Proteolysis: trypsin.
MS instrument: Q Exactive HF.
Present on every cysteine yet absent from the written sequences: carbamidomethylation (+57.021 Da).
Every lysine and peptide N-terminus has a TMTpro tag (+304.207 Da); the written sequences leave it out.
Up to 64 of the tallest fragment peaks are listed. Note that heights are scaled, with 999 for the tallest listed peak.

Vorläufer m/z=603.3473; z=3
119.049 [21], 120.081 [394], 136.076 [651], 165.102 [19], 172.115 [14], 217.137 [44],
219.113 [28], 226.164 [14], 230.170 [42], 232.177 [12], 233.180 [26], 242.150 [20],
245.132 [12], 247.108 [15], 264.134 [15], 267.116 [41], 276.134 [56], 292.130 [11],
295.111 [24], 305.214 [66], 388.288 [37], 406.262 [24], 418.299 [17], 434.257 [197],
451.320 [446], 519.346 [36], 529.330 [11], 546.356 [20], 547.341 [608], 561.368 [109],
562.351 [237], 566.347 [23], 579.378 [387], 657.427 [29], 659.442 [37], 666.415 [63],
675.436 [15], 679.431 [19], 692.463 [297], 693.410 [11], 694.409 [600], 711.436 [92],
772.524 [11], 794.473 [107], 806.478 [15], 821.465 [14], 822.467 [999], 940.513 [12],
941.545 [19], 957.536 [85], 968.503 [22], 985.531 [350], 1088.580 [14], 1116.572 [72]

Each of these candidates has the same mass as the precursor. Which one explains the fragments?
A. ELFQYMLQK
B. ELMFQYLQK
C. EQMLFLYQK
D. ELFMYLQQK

ELFQYMLQK (A). Ion types: b and y; matched: 10 for A, 7 for B, 4 for C and 6 for D.

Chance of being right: 0.99
Labelled peaks: Imm-F = 120.08, Imm-Y = 136.08, internal ML-28 = 217.14, y1^2+ = 226.16, internal LQ = 242.15, internal ML = 245.13, internal QY-28 = 264.13, internal YM-28 = 267.12, internal FQ = 276.13, internal QY = 292.13, internal YM = 295.11, cleaved tag = 305.21, a1 = 406.26, b1 = 434.26, y1 = 451.32, a2 = 519.35, b2-18 = 529.33, b2 = 547.34, y2-18 = 561.37, y2-17 = 562.35, y2 = 579.38, a3 = 666.42, y3-17 = 675.44, y3 = 692.46, b3 = 694.41, a4 = 794.47, y4-17 = 806.48, b4 = 822.47, a5 = 957.54, b5-17 = 968.50, b5 = 985.53, a6 = 1088.58, b6 = 1116.57